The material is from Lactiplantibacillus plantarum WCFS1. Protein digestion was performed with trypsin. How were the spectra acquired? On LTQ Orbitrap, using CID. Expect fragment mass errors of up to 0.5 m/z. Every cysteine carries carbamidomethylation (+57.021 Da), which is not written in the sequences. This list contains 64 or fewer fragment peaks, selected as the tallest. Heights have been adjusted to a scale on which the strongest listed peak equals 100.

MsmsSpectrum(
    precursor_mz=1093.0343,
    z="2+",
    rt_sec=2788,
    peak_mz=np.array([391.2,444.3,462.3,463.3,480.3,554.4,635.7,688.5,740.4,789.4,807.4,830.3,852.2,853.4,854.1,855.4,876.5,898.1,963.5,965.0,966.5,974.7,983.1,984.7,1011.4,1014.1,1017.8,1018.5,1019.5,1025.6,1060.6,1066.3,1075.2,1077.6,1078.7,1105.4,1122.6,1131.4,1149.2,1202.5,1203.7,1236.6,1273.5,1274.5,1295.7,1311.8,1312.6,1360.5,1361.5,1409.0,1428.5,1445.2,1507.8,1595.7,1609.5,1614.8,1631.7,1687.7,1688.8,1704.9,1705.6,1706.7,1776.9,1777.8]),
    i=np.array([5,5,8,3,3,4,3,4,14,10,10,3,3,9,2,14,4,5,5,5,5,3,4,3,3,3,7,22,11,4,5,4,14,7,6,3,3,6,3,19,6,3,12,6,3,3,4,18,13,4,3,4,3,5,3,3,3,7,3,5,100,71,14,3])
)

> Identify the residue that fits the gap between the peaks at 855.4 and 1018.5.
The residue mass of tyrosine (Y) is 163.1, which matches the gap of 163.1.

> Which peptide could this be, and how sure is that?
* YGSTAPTFSALAYDSVYMIK 0.99

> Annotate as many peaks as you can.
  554.4 y4
  740.4 y6
  855.4 y7
  1018.5 y8
  1202.5 y10
  1273.5 y11
  1360.5 y12
  1507.8 y13
  1705.6 y15
  853.4 y15^2
  1776.9 y16
  983.1 y18^2
  480.3 b5
  1631.7 b16
  807.4 b8-18
  1312.6 b13-18
  1019.5 y8 13C
  1203.7 y10 13C
  1274.5 y11 13C
  1361.5 y12 13C
  1706.7 y15 13C
  1777.8 y16 13C

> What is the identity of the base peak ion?
m/z 1705.6 is identified as y15, representing the last 15 residues (PTFSALAYDSVYMIK), charge 1+.